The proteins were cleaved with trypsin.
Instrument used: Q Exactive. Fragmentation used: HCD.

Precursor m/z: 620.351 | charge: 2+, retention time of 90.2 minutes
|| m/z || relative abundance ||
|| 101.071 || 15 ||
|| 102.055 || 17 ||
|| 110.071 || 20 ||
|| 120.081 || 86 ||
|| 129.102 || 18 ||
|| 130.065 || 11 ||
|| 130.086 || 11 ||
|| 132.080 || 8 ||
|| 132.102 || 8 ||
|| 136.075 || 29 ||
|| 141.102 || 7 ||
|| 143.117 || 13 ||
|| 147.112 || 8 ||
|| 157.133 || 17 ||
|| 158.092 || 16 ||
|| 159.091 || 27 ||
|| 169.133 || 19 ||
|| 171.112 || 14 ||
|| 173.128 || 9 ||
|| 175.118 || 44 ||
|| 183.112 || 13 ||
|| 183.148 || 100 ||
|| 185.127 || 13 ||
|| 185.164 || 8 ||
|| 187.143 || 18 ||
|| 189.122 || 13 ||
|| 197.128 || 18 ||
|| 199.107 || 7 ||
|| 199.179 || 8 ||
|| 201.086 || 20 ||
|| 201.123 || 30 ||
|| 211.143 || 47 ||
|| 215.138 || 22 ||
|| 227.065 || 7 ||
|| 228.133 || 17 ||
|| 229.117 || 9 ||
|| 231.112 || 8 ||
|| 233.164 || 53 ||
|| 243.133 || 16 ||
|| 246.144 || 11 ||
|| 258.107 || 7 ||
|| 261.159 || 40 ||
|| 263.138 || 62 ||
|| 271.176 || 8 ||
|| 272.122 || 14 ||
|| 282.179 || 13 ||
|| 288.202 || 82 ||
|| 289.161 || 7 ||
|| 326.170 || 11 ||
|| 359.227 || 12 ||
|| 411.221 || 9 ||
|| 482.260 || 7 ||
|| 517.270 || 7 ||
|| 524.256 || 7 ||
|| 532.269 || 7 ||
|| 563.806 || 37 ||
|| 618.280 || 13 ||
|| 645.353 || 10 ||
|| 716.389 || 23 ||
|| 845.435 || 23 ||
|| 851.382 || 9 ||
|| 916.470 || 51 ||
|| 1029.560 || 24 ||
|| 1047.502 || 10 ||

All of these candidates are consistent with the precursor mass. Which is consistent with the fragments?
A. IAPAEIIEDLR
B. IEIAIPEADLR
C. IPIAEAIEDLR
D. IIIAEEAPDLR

C, which is IPIAEAIEDLR.

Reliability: 99%
Fragment annotation:
- 102.055: imm. E
- 158.092: y1-NH3
- 175.118: y1
- 183.148: a2
- 211.143: b2
- 271.176: y2-NH3
- 272.122: AEA internal
- 282.179: PIA internal
- 288.202: y2
- 411.221: PIAE internal
- 482.260: PIAEA internal
- 532.269: y4
- 563.806: y10^2
- 645.353: y5
- 716.389: y6
- 845.435: y7
- 916.470: y8
- 1029.560: y9